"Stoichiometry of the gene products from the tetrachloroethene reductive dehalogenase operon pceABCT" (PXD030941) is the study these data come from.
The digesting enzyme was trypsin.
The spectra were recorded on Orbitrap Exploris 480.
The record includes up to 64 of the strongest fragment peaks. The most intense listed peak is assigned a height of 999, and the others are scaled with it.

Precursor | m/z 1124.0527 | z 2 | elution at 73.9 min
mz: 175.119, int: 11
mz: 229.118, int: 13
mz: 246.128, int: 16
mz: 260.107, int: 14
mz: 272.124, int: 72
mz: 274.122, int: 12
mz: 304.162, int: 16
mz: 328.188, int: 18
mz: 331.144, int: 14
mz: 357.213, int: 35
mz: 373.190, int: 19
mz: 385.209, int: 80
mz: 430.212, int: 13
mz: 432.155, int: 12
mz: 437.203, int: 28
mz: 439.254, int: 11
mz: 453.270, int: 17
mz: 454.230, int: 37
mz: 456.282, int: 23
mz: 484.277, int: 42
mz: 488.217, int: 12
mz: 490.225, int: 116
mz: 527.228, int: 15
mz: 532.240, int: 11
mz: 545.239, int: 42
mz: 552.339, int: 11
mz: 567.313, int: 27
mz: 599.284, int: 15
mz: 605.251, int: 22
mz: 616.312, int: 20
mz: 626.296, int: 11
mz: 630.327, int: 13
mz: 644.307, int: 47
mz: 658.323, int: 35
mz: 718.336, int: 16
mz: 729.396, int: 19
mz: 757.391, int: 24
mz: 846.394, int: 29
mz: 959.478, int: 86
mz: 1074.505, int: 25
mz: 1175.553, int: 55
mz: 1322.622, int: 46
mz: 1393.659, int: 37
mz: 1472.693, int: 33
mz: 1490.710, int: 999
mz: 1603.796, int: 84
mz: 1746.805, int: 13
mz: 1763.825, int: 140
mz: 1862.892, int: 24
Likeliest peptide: GVDLVC[Carbamidomethyl]IPAFTDIQIDGEER 99%
Molecular formula: C97H155N25O34S
Theoretical neutral mass: 2246.0889 Da
Error: +0.9 ppm
Backbone bonds with an ion: 16 of 19
Measured neutral mass: 2246.091 Da
Order not shown by the fragments: G1-D3, G17-E18
Interpreted peaks:
ion	m/z
y13	1490.710
y15	1763.825
y4	490.225
y8	959.478
y14	1603.796
b4	385.209
b3	272.124
y10	1175.553
b6	644.307
y11	1322.622
b5	484.277
y12	1393.659
a4	357.213
y13-H2O	1472.693
y7	846.394
y9	1074.505
b7	757.391
y16	1862.892
a5	456.282
y5	605.251
a6	616.312
a7	729.396
int. LVC[Carbamidomethyl]	373.190
int. VDL	328.188
y2	304.162
y6	718.336
int. C[Carbamidomethyl]I-CO	246.128
int. VC[Carbamidomethyl]	260.107
int. DL	229.118
y15-NH3	1746.805
int. DLVC[Carbamidomethyl]	488.217
int. C[Carbamidomethyl]I	274.122
y1	175.119
int. PAFTD	532.240
b6-H2O	626.296